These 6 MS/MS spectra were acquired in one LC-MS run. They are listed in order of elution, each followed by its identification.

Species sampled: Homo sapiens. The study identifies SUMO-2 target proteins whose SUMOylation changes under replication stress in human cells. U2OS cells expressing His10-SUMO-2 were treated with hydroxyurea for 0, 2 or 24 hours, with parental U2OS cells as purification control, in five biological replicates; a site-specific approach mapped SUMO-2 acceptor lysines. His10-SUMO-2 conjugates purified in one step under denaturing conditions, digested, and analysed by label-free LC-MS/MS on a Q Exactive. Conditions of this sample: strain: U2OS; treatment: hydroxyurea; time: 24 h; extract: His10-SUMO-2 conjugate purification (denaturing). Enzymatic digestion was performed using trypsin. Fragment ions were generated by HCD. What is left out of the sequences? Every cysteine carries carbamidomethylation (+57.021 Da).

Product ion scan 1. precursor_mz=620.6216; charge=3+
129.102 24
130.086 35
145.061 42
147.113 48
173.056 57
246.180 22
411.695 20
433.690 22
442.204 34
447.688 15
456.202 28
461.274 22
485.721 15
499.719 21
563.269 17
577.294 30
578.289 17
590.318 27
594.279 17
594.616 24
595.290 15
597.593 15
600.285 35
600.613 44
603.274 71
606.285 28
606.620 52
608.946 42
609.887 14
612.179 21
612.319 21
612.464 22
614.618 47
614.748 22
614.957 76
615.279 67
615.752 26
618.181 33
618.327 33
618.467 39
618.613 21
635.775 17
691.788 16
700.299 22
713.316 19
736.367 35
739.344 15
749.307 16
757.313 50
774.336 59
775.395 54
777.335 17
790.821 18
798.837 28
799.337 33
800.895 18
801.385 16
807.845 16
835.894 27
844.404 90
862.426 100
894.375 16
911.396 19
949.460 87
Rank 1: (+43.01)-ESETRQHSSGQENTVK
Posterior probability: 99%
Theoretical neutral mass: 1858.8405 Da
Matched intensity: 56%
Backbone bonds with an ion: 12 of 15
Residues whose order the peaks leave open: T4-Q6, G10-Q11
Peak labels:
129.102 24 y1-H2O
130.086 35 y1-NH3
145.061 42 a1
147.113 48 y1
173.056 57 b1
246.180 22 y2
411.695 20 n/a
433.690 22 n/a
442.204 34 n/a
447.688 15 b7-NH3²⁺
456.202 28 b7²⁺
461.274 22 y4
485.721 15 n/a
499.719 21 b8²⁺
563.269 17 y15³⁺
577.294 30 n/a
578.289 17 n/a
590.318 27 y5
594.279 17 n/a
594.616 24 n/a
595.290 15 n/a
597.593 15 n/a
600.285 35 n/a
600.613 44 n/a
603.274 71 n/a
606.285 28 n/a
606.620 52 n/a
608.946 42 n/a
609.887 14 n/a
612.179 21 n/a
612.319 21 n/a
612.464 22 n/a
614.618 47 parent-H2O³⁺
614.748 22 n/a
614.957 76 parent-H2O³⁺+i
615.279 67 n/a
615.752 26 n/a
618.181 33 n/a
618.327 33 n/a
618.467 39 n/a
618.613 21 n/a
635.775 17 b11²⁺
691.788 16 b12-NH3²⁺
700.299 22 b12²⁺
713.316 19 n/a
736.367 35 y13²⁺
739.344 15 n/a
749.307 16 n/a
757.313 50 b13²⁺
774.336 59 b6
775.395 54 y7
777.335 17 n/a
790.821 18 n/a
798.837 28 b14-H2O²⁺
799.337 33 b14-NH3²⁺
800.895 18 y14²⁺
801.385 16 n/a
807.845 16 b14²⁺
835.894 27 y15-NH3²⁺
844.404 90 y15²⁺
862.426 100 y8
894.375 16 b7-NH3
911.396 19 b7
949.460 87 y9

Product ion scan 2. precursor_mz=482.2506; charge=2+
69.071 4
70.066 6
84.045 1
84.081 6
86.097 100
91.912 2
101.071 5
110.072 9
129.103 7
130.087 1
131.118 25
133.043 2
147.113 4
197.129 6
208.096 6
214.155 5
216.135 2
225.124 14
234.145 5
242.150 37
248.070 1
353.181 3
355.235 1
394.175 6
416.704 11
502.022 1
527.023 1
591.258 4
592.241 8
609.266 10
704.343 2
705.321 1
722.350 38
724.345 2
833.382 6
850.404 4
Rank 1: IQLQSCSK
Posterior probability: 99%
Theoretical neutral mass: 962.4855 Da
Matched intensity: 81%
Backbone bonds with an ion: 6 of 7
Residues whose order the peaks leave open: Q4-S5
Peak labels:
69.071 4 n/a
70.066 6 n/a
84.045 1 immonium Q-NH3
84.081 6 immonium K-NH3
86.097 100 immonium L/I
91.912 2 n/a
101.071 5 immonium Q
110.072 9 n/a
129.103 7 y1-H2O
130.087 1 y1-NH3
131.118 25 n/a
133.043 2 immonium C(cam)
147.113 4 y1
197.129 6 n/a
208.096 6 n/a
214.155 5 a2
216.135 2 y2-H2O
225.124 14 b2-NH3
234.145 5 y2
242.150 37 b2
248.070 1 internal SC
353.181 3 n/a
355.235 1 b3
394.175 6 y3
416.704 11 y7-H2O²⁺
502.022 1 n/a
527.023 1 n/a
591.258 4 y5-H2O
592.241 8 y5-NH3
609.266 10 y5
704.343 2 y6-H2O
705.321 1 y6-NH3
722.350 38 y6
724.345 2 n/a
833.382 6 y7-NH3
850.404 4 y7

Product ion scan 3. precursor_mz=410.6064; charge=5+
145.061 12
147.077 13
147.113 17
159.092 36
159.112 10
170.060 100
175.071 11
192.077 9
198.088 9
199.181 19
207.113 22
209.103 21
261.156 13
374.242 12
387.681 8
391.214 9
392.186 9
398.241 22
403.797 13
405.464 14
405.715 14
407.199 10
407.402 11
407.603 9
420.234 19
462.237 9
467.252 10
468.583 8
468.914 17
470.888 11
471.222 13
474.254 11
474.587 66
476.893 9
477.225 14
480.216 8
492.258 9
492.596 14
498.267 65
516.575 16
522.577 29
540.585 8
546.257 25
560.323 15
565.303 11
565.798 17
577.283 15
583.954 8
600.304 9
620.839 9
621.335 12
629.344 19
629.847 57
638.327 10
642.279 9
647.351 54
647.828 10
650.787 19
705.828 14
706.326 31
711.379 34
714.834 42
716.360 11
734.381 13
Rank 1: WLLAHCGRPQTECRHK
Posterior probability: 90%
Theoretical neutral mass: 2047.9945 Da
Matched intensity: 23%
Backbone bonds with an ion: 6 of 15
Residues whose order the peaks leave open: W1-L2, C6-E12, C13-H15
Peak labels:
145.061 12 n/a
147.077 13 n/a
147.113 17 y1
159.092 36 immonium W
159.112 10 n/a
170.060 100 n/a
175.071 11 n/a
192.077 9 n/a
198.088 9 n/a
199.181 19 n/a
207.113 22 n/a
209.103 21 n/a
261.156 13 n/a
374.242 12 n/a
387.681 8 n/a
391.214 9 n/a
392.186 9 n/a
398.241 22 n/a
403.797 13 n/a
405.464 14 n/a
405.715 14 n/a
407.199 10 parent-NH3⁵⁺
407.402 11 parent-NH3⁵⁺+i
407.603 9 parent-NH3⁵⁺+2i
420.234 19 n/a
462.237 9 n/a
467.252 10 n/a
468.583 8 n/a
468.914 17 n/a
470.888 11 n/a
471.222 13 y7-NH3²⁺
474.254 11 n/a
474.587 66 n/a
476.893 9 y11³⁺
477.225 14 y11³⁺+i
480.216 8 n/a
492.258 9 n/a
492.596 14 n/a
498.267 65 n/a
516.575 16 n/a
522.577 29 y12³⁺
540.585 8 n/a
546.257 25 y13³⁺
560.323 15 n/a
565.303 11 n/a
565.798 17 n/a
577.283 15 n/a
583.954 8 y14³⁺
600.304 9 y4
620.839 9 n/a
621.335 12 n/a
629.344 19 n/a
629.847 57 n/a
638.327 10 n/a
642.279 9 n/a
647.351 54 n/a
647.828 10 n/a
650.787 19 n/a
705.828 14 y11-H2O²⁺
706.326 31 y11-NH3²⁺
711.379 34 n/a
714.834 42 y11²⁺
716.360 11 n/a
734.381 13 n/a

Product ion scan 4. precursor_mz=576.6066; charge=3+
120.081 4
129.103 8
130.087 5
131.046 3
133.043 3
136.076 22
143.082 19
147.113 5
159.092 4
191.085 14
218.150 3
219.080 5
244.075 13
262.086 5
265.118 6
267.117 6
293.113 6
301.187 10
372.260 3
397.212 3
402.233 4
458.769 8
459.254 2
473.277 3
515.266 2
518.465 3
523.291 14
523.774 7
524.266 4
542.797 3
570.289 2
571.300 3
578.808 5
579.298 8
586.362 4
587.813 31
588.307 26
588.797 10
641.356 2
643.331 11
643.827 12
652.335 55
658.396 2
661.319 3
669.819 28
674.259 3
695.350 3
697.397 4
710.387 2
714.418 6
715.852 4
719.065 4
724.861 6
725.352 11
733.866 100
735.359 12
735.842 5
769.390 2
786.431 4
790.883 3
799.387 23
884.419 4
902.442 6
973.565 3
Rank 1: (+43.01)-SMYEEEINETRRK
Posterior probability: 99%
Theoretical neutral mass: 1726.7944 Da
Matched intensity: 60%
Backbone bonds with an ion: 8 of 12
Residues whose order the peaks leave open: N8-R12
Peak labels:
120.081 4 n/a
129.103 8 y1-H2O
130.087 5 y1-NH3
131.046 3 b1
133.043 3 n/a
136.076 22 immonium Y
143.082 19 n/a
147.113 5 y1
159.092 4 n/a
191.085 14 n/a
218.150 3 n/a
219.080 5 n/a
244.075 13 b2-H2O
262.086 5 b2
265.118 6 internal YE-CO
267.117 6 n/a
293.113 6 internal YE
301.187 10 n/a
372.260 3 n/a
397.212 3 n/a
402.233 4 y6²⁺
458.769 8 y7²⁺
459.254 2 n/a
473.277 3 n/a
515.266 2 n/a
518.465 3 n/a
523.291 14 y8²⁺
523.774 7 n/a
524.266 4 n/a
542.797 3 n/a
570.289 2 n/a
571.300 3 n/a
578.808 5 y9-H2O²⁺
579.298 8 y9-NH3²⁺
586.362 4 n/a
587.813 31 y9²⁺
588.307 26 n/a
588.797 10 n/a
641.356 2 n/a
643.331 11 y10-H2O²⁺
643.827 12 y10-NH3²⁺
652.335 55 y10²⁺
658.396 2 n/a
661.319 3 n/a
669.819 28 n/a
674.259 3 n/a
695.350 3 n/a
697.397 4 n/a
710.387 2 n/a
714.418 6 n/a
715.852 4 n/a
719.065 4 n/a
724.861 6 y11-H2O²⁺
725.352 11 y11-NH3²⁺
733.866 100 y11²⁺
735.359 12 n/a
735.842 5 n/a
769.390 2 n/a
786.431 4 n/a
790.883 3 n/a
799.387 23 y12²⁺
884.419 4 n/a
902.442 6 n/a
973.565 3 n/a

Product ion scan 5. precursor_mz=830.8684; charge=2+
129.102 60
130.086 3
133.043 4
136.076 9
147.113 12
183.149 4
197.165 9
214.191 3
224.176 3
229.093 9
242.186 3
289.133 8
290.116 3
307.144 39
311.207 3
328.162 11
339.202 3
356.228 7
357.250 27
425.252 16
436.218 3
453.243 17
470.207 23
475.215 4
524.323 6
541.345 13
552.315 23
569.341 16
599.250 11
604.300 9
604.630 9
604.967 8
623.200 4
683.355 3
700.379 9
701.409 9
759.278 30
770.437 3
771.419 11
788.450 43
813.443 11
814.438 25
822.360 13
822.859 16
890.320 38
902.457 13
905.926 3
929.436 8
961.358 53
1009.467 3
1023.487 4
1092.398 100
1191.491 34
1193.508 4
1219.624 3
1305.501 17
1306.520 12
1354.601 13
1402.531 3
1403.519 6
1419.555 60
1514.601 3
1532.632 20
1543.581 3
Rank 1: KINNVMAMCEYCK
Posterior probability: 99%
Theoretical neutral mass: 1659.7241 Da
Matched intensity: 71%
Backbone bonds with an ion: 11 of 12
Residues whose order the peaks leave open: N4-V5
Peak labels:
129.102 60 y1-H2O
130.086 3 y1-NH3
133.043 4 immonium C(cam)
136.076 9 immonium Y
147.113 12 y1
183.149 4 n/a
197.165 9 n/a
214.191 3 a2
224.176 3 b2-H2O
229.093 9 internal NN
242.186 3 b2
289.133 8 y2-H2O
290.116 3 y2-NH3
307.144 39 y2
311.207 3 n/a
328.162 11 internal NNV
339.202 3 b3-NH3
356.228 7 b3
357.250 27 n/a
425.252 16 n/a
436.218 3 n/a
453.243 17 b4-NH3
470.207 23 y3
475.215 4 n/a
524.323 6 n/a
541.345 13 a5
552.315 23 b5-NH3
569.341 16 b5
599.250 11 y4
604.300 9 n/a
604.630 9 n/a
604.967 8 n/a
623.200 4 n/a
683.355 3 b6-NH3
700.379 9 b6
701.409 9 n/a
759.278 30 y5
770.437 3 n/a
771.419 11 b7
788.450 43 n/a
813.443 11 n/a
814.438 25 n/a
822.360 13 parent-NH3²⁺
822.859 16 parent-NH3²⁺+i
890.320 38 y6
902.457 13 b8
905.926 3 n/a
929.436 8 n/a
961.358 53 y7
1009.467 3 n/a
1023.487 4 n/a
1092.398 100 y8
1191.491 34 n/a
1193.508 4 n/a
1219.624 3 n/a
1305.501 17 y10
1306.520 12 n/a
1354.601 13 b11
1402.531 3 y11-NH3
1403.519 6 n/a
1419.555 60 y11
1514.601 3 n/a
1532.632 20 y12
1543.581 3 n/a

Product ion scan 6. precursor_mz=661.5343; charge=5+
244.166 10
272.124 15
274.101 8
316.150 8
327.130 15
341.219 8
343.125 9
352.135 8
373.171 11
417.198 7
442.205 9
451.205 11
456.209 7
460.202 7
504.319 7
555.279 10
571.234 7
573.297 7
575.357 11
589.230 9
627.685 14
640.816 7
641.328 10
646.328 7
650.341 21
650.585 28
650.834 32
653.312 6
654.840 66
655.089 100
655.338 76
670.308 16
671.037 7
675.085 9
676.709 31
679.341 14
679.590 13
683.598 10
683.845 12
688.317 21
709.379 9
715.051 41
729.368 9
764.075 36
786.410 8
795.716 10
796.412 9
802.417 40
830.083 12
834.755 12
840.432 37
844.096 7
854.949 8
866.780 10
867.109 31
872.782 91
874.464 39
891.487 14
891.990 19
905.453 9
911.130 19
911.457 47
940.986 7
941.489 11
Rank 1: VGDTSLDPNDFDFTVTGRGSPSRREQKPPK
Posterior probability: 90%
Theoretical neutral mass: 3302.6280 Da
Matched intensity: 41%
Backbone bonds with an ion: 13 of 29
Residues whose order the peaks leave open: V1-D3, T14-K27, P29-K30
Peak labels:
244.166 10 y2
272.124 15 b3
274.101 8 internal GDT
316.150 8 internal SLD
327.130 15 internal DPN
341.219 8 y3
343.125 9 n/a
352.135 8 n/a
373.171 11 b4
417.198 7 internal DTSL
442.205 9 n/a
451.205 11 n/a
456.209 7 n/a
460.202 7 b5
504.319 7 n/a
555.279 10 b6-H2O
571.234 7 n/a
573.297 7 n/a
575.357 11 n/a
589.230 9 internal PNDFD
627.685 14 y17³⁺
640.816 7 n/a
641.328 10 n/a
646.328 7 n/a
650.341 21 n/a
650.585 28 n/a
650.834 32 n/a
653.312 6 n/a
654.840 66 n/a
655.089 100 n/a
655.338 76 n/a
670.308 16 b7-H2O
671.037 7 n/a
675.085 9 n/a
676.709 31 y18³⁺
679.341 14 n/a
679.590 13 n/a
683.598 10 n/a
683.845 12 n/a
688.317 21 b7
709.379 9 n/a
715.051 41 y19³⁺
729.368 9 n/a
764.075 36 y20³⁺
786.410 8 n/a
795.716 10 n/a
796.412 9 n/a
802.417 40 y21³⁺
830.083 12 n/a
834.755 12 n/a
840.432 37 y22³⁺
844.096 7 n/a
854.949 8 n/a
866.780 10 n/a
867.109 31 n/a
872.782 91 y23³⁺
874.464 39 n/a
891.487 14 n/a
891.990 19 n/a
905.453 9 n/a
911.130 19 y24³⁺
911.457 47 y24³⁺+i
940.986 7 n/a
941.489 11 n/a